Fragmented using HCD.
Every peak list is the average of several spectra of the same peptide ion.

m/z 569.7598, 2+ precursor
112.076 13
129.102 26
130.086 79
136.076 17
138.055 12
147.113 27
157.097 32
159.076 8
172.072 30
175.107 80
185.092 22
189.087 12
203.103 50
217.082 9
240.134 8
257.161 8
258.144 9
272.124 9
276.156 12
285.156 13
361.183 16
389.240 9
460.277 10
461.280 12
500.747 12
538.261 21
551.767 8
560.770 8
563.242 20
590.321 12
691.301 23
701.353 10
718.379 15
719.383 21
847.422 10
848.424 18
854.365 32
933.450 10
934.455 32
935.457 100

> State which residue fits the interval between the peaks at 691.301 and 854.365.
Gap 163.064: tyrosine (Y), residue mass 163.063.

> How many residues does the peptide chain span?
It has 10 residues.

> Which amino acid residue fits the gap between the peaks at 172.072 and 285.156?
The gap is 113.084, which matches leucine or isoleucine (L/I), residue mass 113.084.

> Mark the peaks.
361.183 y3; 563.242 y5; 691.301 y6; 854.365 y7; 172.072 b2; 285.156 b3; 257.161 a3; 136.076 imm. Y

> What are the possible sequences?
1. GNIYQSDGER: secure, 99%